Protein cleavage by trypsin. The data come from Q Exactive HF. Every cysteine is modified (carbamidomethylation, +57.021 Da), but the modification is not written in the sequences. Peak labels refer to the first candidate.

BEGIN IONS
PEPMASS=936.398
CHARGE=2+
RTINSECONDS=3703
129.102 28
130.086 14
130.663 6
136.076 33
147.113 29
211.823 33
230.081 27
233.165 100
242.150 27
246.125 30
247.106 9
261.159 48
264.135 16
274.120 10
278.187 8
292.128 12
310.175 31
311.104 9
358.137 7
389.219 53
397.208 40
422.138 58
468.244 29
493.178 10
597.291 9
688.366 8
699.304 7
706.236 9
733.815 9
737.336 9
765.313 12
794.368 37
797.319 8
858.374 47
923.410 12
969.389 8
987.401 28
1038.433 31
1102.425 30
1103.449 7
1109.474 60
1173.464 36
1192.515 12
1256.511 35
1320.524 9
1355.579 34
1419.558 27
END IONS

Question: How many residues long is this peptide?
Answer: 16 residues.

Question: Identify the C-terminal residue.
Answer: It is lysine (K).

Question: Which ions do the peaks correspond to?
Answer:
147.113  y(1) +K
310.175  y(2) +Y
397.208  y(3) +S
468.244  y(4) +A
597.291  y(5) +E
858.374  y(8) +GGM(ox)
987.401  y(9) +E
1102.425  y(10) +D
1173.464  y(11) +A
1320.524  y(12) +M(ox)
261.159  b(2) +FL
389.219  b(3) +Q
699.304  b(5) +YM(ox)
129.102  y(1)-H2O
130.086  y(1)-NH3
737.336  y(7)-CH4SO
794.368  y(8)-CH4SO
923.410  y(9)-CH4SO
969.389  y(9)-H2O
1038.433  y(10)-CH4SO
1109.474  y(11)-CH4SO
1256.511  y(12)-CH4SO
1419.558  y(13)-CH4SO
797.319  y(14)-H2O^2
233.165  a(2)
242.150  LQ internal
264.135  QY-CO internal
292.128  QY internal
311.104  YM(ox) internal
136.076  Y immonium

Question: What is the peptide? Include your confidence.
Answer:
1. FLQYM(ox)ADEGGM(ox)EASYK | 0.99

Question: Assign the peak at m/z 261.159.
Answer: Peak m/z 261.159 -> b(2): the first 2 residues (FL), charge 1+.

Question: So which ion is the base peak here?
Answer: The peak at m/z 233.165 is the ion a(2), which here means the first 2 residues (FL), charge 1+, minus CO.

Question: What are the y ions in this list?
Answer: y1, y2, y3, y4, y5, y8, y9, y10, y11 and y12.